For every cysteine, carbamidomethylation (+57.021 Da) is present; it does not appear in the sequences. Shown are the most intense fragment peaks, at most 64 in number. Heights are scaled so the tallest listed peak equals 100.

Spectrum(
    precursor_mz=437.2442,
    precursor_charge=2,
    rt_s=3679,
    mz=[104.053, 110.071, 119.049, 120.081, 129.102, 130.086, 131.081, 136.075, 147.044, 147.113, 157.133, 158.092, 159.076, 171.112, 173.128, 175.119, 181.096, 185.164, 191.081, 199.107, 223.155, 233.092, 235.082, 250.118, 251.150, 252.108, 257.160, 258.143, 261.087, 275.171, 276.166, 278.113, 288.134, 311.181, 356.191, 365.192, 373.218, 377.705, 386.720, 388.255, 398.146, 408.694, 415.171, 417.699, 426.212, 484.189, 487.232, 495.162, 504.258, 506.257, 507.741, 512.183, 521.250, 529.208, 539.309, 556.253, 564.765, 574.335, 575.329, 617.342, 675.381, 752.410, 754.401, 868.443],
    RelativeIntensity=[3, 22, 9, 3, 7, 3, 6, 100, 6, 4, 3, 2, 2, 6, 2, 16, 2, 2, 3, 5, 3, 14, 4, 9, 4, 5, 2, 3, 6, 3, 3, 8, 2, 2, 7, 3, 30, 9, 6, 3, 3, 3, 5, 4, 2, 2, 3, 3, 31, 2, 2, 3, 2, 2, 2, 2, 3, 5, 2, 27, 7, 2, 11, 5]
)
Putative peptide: TPTWLQK
Confidence in the match: strong, 90%
Modifications: none; Bond coverage: 6 of 6; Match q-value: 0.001
Labelled peaks:
mz,ion
147.113,y1
275.171,y2
388.255,y3
574.335,y4
675.381,y5
386.720,y6++
199.107,b2
129.102,y1-H2O
130.086,y1-NH3
257.160,y2-H2O
258.143,y2-NH3
181.096,b2-H2O
171.112,a2

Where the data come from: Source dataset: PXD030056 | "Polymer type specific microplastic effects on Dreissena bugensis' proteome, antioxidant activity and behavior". The specimen is from Dreissena rostriformis bugensis. The enzyme used for digestion was trypsin. Instrument for these spectra: Q Exactive HF-X.